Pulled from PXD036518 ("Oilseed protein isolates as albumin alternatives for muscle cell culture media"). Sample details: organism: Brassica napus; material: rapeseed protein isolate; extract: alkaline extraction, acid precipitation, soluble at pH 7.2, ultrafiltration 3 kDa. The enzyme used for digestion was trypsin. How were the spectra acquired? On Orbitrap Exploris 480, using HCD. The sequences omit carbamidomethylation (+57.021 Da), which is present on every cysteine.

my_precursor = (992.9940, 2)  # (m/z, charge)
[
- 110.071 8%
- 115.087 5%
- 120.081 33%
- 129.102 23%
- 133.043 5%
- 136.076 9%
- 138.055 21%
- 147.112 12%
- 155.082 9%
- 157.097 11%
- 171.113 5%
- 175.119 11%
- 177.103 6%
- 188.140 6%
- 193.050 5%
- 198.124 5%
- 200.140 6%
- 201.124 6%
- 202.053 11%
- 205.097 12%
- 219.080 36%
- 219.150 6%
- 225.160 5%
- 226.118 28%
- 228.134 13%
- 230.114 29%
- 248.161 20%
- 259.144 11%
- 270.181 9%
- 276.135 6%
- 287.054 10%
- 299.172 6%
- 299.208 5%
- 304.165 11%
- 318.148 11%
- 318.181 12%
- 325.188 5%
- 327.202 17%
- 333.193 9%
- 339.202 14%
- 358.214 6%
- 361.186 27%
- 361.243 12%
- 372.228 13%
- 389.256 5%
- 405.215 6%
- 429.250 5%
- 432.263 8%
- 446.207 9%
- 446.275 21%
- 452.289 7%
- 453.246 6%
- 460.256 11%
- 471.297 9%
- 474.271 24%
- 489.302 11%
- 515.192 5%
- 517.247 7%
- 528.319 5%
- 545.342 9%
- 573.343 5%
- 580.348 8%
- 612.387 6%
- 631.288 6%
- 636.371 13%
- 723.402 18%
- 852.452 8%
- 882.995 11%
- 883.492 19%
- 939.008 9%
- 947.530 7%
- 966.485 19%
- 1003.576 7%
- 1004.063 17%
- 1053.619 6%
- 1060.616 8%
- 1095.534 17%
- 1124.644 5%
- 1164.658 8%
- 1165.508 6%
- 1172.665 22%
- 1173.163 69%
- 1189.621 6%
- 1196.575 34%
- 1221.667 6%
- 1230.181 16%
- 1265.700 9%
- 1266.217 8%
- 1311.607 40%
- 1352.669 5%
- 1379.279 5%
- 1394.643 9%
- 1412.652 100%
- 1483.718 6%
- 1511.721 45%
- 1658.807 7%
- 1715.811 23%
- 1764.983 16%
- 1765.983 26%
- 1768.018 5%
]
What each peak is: 147.112 y1 +K; 248.161 y2 +T; 361.243 y3 +I; 489.302 y4 +Q; 636.371 y5 +F; 723.402 y6 +S; 852.452 y7 +E; 966.485 y8 +N; 1095.534 y9 +E; 1196.575 y10 +T; 1311.607 y11 +D; 1412.652 y12 +T; 1511.721 y13 +V; 1715.811 y15 +GF; 157.097 b2 +GV; 270.181 b3 +I; 327.202 b4 +G; 474.271 b5 +F; 573.343 b6 +V; 471.297 y4-H2O; 1394.643 y12-H2O; 129.102 a2; 299.208 a4; 446.275 a5; 545.342 a6; 304.165 internal GFV; 318.181 internal IGF; 405.215 internal GFVT; 120.081 imm. F
First choice: GVIGFVTDTENESFQITK (confidence 99%)
Modifications: none
Theoretical neutral mass: 1983.9789 Da
Backbone bonds with an ion: 16 of 17
Protein match: BnaCnng28630D protein (BnaCnng28630D, A0A078J095)
Position in protein: 128-145
Taxon: Brassica napus
Measured neutral mass: 1983.973 Da